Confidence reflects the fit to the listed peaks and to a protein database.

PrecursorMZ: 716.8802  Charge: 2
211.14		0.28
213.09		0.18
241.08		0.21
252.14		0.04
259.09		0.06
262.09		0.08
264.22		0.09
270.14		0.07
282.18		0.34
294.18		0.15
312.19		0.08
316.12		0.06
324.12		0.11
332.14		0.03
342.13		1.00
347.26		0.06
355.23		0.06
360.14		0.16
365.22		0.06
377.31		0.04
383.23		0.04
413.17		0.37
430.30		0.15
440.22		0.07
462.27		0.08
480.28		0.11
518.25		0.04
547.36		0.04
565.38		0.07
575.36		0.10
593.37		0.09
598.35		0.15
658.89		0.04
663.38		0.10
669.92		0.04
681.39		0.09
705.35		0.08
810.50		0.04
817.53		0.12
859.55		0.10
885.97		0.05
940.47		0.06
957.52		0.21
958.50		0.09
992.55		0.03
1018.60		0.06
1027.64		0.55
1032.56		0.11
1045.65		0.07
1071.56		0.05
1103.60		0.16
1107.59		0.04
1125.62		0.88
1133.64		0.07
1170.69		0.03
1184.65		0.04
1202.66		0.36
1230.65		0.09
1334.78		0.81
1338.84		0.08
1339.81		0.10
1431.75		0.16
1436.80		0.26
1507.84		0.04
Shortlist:
1. K(+4)S(ph)DSNPLTEILK(+4) | 0.85
2. K(+4)SDS(ph)NPLTEILK(+4) | 0.05
Calculated mass: 1431.7462 Da; Precursor mass error: -0.2 ppm; Matched intensity: 9%; Bonds covered: 5 of 11
Identified fragments, assuming the first:
* 1202.66 = y11-H3PO4
* 817.53 = y7
* 264.22 = y2
* 1133.64 = y10
* 1018.60 = y9
* 1071.56 = b10-H3PO4
* 377.31 = y3
* 1184.65 = b11-H3PO4
* 518.25 = b5-H3PO4

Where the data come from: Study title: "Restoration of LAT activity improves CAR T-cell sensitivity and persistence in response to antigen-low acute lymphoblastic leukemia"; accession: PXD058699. In terms of species, the sample is from Homo sapiens. The sample was digested using trypsin. Instrument used: Q Exactive HF-X. The software merged each recognised isotope cluster into one peak at charge 1.